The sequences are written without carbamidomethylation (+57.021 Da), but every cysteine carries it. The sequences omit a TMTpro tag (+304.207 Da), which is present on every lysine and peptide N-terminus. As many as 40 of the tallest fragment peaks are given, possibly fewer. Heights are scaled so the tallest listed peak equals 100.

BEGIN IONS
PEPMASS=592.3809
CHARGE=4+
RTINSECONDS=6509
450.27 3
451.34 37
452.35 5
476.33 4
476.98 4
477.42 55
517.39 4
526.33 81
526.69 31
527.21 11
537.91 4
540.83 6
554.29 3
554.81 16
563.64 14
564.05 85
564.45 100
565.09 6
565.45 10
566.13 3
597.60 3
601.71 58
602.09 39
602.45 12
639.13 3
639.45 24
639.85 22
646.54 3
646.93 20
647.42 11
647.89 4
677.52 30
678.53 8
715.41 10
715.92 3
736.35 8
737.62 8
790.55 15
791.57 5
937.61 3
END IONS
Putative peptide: KVDELVHFLLLK 99%
Mods: only the fixed ones; Calculated monoisotopic mass: 2365.4919 Da; Measured neutral mass: 2365.494 Da
Assigned peaks: 451.34: y1; 564.45: y2; 677.52: y3; 790.55: y4; 937.61: y5; 537.91: y6 2+; 737.62: b1; 476.33: b3 2+; 540.83: b4 2+; 646.93: b6 2+; 715.41: b7 2+; 477.42: b7 3+; 526.33: b8 3+; 564.05: b9 3+; 601.71: b10 3+; 639.45: b11 3+; 452.35: y1 iso1; 678.53: y3 iso1; 791.57: y4 iso1

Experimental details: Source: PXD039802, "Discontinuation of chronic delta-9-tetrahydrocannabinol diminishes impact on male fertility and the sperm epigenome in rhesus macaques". The biological source of the sample is Macaca mulatta. Sample conditions: run type: fraction series; material: seminal fluid; mixed conditions: pre-THC, moderate THC, heavy THC and post-discontinuation samples plus pooled reference. The proteins had been digested by trypsin. Spectra from Orbitrap Fusion. The fragment scans are low resolution (about ±0.5 m/z).